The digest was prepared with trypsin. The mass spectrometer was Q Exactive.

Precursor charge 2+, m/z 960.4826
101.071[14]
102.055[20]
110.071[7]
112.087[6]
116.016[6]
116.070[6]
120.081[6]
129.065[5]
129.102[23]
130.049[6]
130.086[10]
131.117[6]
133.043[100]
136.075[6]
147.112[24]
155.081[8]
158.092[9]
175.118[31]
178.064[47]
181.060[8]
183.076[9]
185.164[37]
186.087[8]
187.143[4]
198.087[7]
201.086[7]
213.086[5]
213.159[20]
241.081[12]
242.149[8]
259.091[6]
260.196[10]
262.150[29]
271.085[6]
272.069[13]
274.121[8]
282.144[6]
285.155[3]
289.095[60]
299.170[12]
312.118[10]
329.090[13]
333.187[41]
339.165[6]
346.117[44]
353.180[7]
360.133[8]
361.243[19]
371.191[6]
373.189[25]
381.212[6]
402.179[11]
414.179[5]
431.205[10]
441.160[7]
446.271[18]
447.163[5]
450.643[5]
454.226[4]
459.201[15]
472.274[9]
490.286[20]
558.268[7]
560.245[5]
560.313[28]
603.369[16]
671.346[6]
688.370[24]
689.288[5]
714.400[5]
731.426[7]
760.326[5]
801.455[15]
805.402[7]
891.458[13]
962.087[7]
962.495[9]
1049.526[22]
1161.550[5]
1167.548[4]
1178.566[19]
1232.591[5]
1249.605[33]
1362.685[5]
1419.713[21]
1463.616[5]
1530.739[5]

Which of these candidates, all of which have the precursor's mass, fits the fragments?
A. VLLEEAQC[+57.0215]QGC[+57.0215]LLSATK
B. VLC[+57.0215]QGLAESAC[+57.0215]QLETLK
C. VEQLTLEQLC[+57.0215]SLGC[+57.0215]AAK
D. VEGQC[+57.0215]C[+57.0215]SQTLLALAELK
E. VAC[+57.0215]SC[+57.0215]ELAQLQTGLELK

B; VLC[+57.0215]QGLAESAC[+57.0215]QLETLK. b and y ions matched: 2 for A, 17 for B, 1 for C, 2 for D and 2 for E.

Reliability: very strong
Peak annotations: y1 = 147.11, y2 = 260.20, y3 = 361.24, y4 = 490.29, y5 = 603.37, y6 = 731.43, y7 = 891.46, y8 = 962.50, y9 = 1049.53, y10 = 1178.57, y11 = 1249.61, y12 = 1362.69, y13 = 1419.71, b2 = 213.16, b3 = 373.19, b5 = 558.27, b6 = 671.35, y1-H2O = 129.10, y1-NH3 = 130.09, y4-H2O = 472.27, y6-NH3 = 714.40, y10-NH3 = 1161.55, y14-NH3 = 1530.74, a2 = 185.16, internal-GLA = 242.15, internal-QGL = 299.17, internal-C[+57.0215]QG = 346.12, internal-QLE-H2O = 353.18, internal-AC[+57.0215]Q = 360.13, internal-QLE = 371.19, internal-LC[+57.0215]Q = 402.18, internal-SAC[+57.0215]Q = 447.16, internal-LC[+57.0215]QG = 459.20, Imm-Q = 101.07, Imm-E = 102.06, Imm-C(cam) = 133.04